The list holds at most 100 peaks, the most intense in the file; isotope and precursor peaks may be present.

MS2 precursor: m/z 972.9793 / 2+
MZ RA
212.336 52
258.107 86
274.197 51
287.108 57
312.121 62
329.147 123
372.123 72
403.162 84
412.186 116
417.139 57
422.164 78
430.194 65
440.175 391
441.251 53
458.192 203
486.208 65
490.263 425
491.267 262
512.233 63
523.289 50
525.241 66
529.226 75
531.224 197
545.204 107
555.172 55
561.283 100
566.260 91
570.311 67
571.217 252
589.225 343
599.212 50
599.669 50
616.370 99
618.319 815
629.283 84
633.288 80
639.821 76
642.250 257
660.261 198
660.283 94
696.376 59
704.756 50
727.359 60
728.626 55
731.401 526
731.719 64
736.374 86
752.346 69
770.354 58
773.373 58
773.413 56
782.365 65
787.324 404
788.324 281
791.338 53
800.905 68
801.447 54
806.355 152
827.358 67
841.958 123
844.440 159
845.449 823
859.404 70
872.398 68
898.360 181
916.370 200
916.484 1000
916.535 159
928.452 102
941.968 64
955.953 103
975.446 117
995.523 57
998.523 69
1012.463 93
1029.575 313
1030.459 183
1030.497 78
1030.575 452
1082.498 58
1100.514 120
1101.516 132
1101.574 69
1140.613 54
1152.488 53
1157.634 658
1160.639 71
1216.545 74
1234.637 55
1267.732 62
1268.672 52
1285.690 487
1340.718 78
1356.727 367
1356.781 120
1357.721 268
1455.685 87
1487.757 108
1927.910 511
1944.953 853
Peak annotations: 258.107 b2, 312.121 b3-NH3, 329.147 b3, 403.162 int(AEMA), 430.194 a4, 440.175 b4-H2O, 458.192 b4, 490.263 y4, 491.267 y4 iso1, 570.311 y10-H2O^2, 571.217 b5-H2O, 589.225 b5, 618.319 y5, 642.250 b6-H2O, 660.261 b6, 731.401 y6, 844.440 y15^2, 845.449 y7, 898.360 b8-H2O, 916.370 b8, 916.484 y8, 1029.575 y9, 1082.498 b10-H2O, 1100.514 b10, 1101.516 b10 iso1, 1140.613 y10-NH3, 1157.634 y10, 1268.672 y11-NH3, 1285.690 y11, 1356.727 y12, 1357.721 y12 iso1, 1455.685 b13, 1487.757 y13, 1944.953 parent
What it could be:
- EQAEMAQQLANLQTDVR, 99%
PTMs: none | Protein: Amyloid-beta A4 protein (appa, A0A8C9YXR9) | Position in protein: 592-608 | Stretches of unproven order: E1-Q2, T14-R17

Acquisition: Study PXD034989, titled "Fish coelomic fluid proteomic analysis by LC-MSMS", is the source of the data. The peptides come from proteins digested with trypsin. The mass spectrometer was timsTOF Pro.